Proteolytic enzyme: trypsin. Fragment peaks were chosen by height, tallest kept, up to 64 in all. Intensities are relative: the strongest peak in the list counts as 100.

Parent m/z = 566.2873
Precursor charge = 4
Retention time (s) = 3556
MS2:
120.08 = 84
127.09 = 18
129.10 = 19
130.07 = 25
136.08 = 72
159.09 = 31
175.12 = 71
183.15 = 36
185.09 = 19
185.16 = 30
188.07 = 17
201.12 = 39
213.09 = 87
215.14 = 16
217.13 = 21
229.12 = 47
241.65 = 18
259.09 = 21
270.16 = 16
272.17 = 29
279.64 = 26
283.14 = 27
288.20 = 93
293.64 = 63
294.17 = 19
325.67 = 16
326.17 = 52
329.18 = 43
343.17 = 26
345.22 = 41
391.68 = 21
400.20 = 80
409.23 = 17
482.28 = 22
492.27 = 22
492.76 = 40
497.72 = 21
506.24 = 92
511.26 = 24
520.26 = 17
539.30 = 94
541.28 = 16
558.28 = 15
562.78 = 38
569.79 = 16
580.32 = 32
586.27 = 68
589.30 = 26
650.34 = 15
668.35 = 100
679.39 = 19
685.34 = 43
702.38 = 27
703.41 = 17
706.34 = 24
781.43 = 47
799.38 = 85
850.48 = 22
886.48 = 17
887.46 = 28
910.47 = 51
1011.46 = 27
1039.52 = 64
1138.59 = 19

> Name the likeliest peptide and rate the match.
HRYEVNPDLVEEIEGHGLR (99%)

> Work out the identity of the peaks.
mz,ion
136.08,immonium Y
175.12,y1
185.09,internal PD-CO
213.09,internal PD
229.12,b3(2+)
241.65,y4(2+)
259.09,internal EE
270.16,y5(2+)
288.20,y2
293.64,b4(2+)
294.17,b2
325.67,y6-H2O(2+)
326.17,internal PDL
343.17,b5(2+)
345.22,y3
391.68,b6-NH3(2+)
400.20,b6(2+)
482.28,y4
497.72,b8-NH3(2+)
506.24,b8(2+)
511.26,y9-H2O(2+)
520.26,y9(2+)
539.30,y5
558.28,a4
562.78,b9(2+)
569.79,y10(2+)
586.27,b4
650.34,y6-H2O
668.35,y6
685.34,b5
781.43,y7
799.38,b6
910.47,y8
1011.46,b8
1039.52,y9
1138.59,y10

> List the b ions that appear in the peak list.
b2, b3, b4, b5, b6, b8 and b9.

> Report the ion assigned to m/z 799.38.
The peak at m/z 799.38 comes from b6, that is, the first 6 residues (HRYEVN), charge 1+.

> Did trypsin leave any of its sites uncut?
Total missed: 1 (after R2).

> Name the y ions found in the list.
y1, y2, y3, y4, y5, y6, y7, y8, y9 and y10.